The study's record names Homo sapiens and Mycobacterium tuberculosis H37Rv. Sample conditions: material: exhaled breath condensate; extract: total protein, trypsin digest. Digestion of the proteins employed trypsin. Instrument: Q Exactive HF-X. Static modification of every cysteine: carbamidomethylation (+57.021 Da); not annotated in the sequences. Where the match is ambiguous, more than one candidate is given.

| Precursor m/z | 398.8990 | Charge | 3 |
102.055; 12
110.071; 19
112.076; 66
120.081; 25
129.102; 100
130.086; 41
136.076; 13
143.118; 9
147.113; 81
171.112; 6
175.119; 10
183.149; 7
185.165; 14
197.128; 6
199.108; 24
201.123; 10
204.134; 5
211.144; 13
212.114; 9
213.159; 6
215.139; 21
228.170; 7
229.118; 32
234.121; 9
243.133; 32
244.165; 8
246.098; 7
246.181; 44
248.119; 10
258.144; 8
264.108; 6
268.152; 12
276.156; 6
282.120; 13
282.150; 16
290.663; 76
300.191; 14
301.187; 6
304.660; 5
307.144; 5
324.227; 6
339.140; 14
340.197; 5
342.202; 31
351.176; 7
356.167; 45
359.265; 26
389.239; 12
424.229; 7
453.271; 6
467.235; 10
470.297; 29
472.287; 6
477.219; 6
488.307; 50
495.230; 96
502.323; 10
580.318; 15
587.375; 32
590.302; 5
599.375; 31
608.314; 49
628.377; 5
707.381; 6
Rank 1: GSHGK[Formyl]IVELVK (confidence 0.90)
Chemical formula: C53H91N15O16
Theoretical neutral mass: 1193.6768 Da
Matched intensity: 63%
Backbone bonds with an ion: 8 of 10
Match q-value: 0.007
Identified fragments: y1-H2O = 129.102, b5 = 495.230, y1 = 147.113, y4 = 488.307, b6 = 608.314, y2 = 246.181, y1-NH3 = 130.086, internal VE = 229.118, y5 = 587.375, internal EL = 243.133, internal IVE = 342.202, y4-H2O = 470.297, y3 = 359.265, internal EL-CO = 215.139, imm H = 110.071, a6 = 580.318, internal IV-CO = 185.165, b4 = 339.140, b3 = 282.120, imm E = 102.055, b5 2+ = 248.119, internal VE-CO = 201.123, a5 = 467.235, y2-H2O = 228.170, internal HGK[Formyl] = 351.176, b7 = 707.381, b3-H2O = 264.108, internal IV = 213.159, b5-H2O = 477.219, b6-H2O = 590.302, b6 2+ = 304.660